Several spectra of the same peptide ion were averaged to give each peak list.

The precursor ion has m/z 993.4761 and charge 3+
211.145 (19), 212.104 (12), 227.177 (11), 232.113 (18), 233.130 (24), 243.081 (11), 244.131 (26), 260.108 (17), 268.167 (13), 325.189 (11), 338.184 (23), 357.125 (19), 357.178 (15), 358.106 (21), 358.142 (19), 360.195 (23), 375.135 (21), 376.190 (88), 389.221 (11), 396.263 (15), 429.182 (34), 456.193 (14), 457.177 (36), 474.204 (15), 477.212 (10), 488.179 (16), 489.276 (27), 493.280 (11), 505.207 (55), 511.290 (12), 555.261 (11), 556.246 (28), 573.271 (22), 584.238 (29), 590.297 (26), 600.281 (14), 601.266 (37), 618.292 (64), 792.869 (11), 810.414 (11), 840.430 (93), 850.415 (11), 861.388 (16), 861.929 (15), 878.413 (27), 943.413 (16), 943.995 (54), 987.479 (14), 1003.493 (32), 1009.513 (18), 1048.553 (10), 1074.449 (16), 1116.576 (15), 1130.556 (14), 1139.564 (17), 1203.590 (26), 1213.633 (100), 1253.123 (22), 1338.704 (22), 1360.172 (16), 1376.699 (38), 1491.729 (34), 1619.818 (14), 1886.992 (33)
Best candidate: QMDVVEQMMPGLKDYPLYPYLEYR
Confidence in the match: 99%
Other contenders: n/a
PTMs: none | Molecular formula: C136H204N30O39S3 | Cleavages seen: 14 of 23 | Protein: Soluble lytic murein transglycosylase (slt, P0AGC3) | Protein positions: 48-71 | Order not fixed by the main ion series: Q1-M2, E6-M8, P10-L12, P19-E22, Y23-R24
Explained peaks: 338.18 (y2); 840.43 (y6); 1003.49 (y7); 1116.58 (y8); 1213.63 (y9); 1376.70 (y10); 1491.73 (y11); 1619.82 (y12); 810.41 (y12²⁺); 1886.99 (y15); 944.00 (y15²⁺); 1009.51 (y16²⁺); 1203.59 (y19²⁺); 1253.12 (y20²⁺); 1360.17 (y22²⁺); 260.11 (b2); 375.14 (b3); 474.20 (b4); 573.27 (b5); 1130.56 (y18-NH3²⁺); 243.08 (b2-NH3); 357.13 (b3-H2O); 358.11 (b3-NH3); 456.19 (b4-H2O); 457.18 (b4-NH3); 555.26 (b5-H2O); 556.25 (b5-NH3); 943.41 (b8-H2O); 1074.45 (b9-H2O); 792.87 (b14-H2O²⁺); 232.11 (a2); 987.48 (parent-H2O³⁺); 211.15 (internal PL); 244.13 (internal KD); 268.17 (internal PGL); 357.18 (internal VEQ); 396.26 (internal PGLK); 511.29 (internal PGLKD)

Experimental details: Species sampled: Escherichia coli. Fragmentation = HCD.